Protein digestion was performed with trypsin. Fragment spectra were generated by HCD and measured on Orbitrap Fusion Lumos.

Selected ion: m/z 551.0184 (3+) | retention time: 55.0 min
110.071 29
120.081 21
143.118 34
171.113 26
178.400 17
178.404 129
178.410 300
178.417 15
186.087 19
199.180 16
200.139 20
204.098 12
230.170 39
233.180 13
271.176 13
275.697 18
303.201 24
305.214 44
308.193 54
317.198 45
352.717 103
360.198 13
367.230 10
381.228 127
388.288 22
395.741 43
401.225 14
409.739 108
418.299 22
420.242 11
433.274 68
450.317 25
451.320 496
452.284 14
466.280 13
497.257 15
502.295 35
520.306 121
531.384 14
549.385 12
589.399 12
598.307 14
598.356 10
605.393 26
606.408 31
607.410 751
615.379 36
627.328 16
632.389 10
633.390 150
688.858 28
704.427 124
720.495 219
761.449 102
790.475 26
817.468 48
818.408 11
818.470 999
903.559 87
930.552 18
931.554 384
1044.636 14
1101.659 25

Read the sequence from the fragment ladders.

The precursor at m/z 551.0184 with charge 3+ has a neutral mass of 1650.033 Da.

Reading the y ions from the C-terminus, with water plus a proton (19.018) as the start:
y1 451.320: +432.302 = K(+304.21)
y ion 607.410: +156.090 = a mass that would fit R, or G + V
y ion 720.495: +113.085 = L/I
The gap from the last y ion to the whole peptide (MH+) is 930.55, which corresponds to an unread stretch

The b series is read from the N-terminus and starts from a proton (1.007):
b1 433.274: +432.267 = Q with the terminal +304.21
b2 520.306: +87.032 = S
b3 633.390: +113.084 = L/I
b4 704.427: +71.037 = A
b5 761.449: +57.022 = G
b6 818.470: +57.021 = G
b7 931.554: +113.084 = L/I
b8 1044.636: +113.082 = L/I
b9 1101.659: +57.023 = G
Last b ion to MH+ minus water: 531.37 = a mass that would fit K(+304.21) + V

From b 1101.659, y 451.320 and the neutral mass: 99.07 = V

The spectrum is assigned to [TMTpro]-QSLAGGIIGVK[TMTpro], calculated mass 1650.033 Da. Note that the steps do not separate L from I.

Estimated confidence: 0.99
Explained peaks:
ion	m/z
b6	818.470
y3	607.410
y1	451.320
b7	931.554
y4	720.495
b3	633.390
b4	704.427
b2	520.306
b5	761.449
a7	903.559
b1	433.274
cleaved tag	305.214
b3-H2O	615.379
b2-H2O	502.295
internal-GI-CO	143.118
a6	790.475
a3	605.393
internal-GI	171.113
b9	1101.659
internal-AGG	186.087
y2^2	275.697
b8	1044.636
y3-H2O	589.399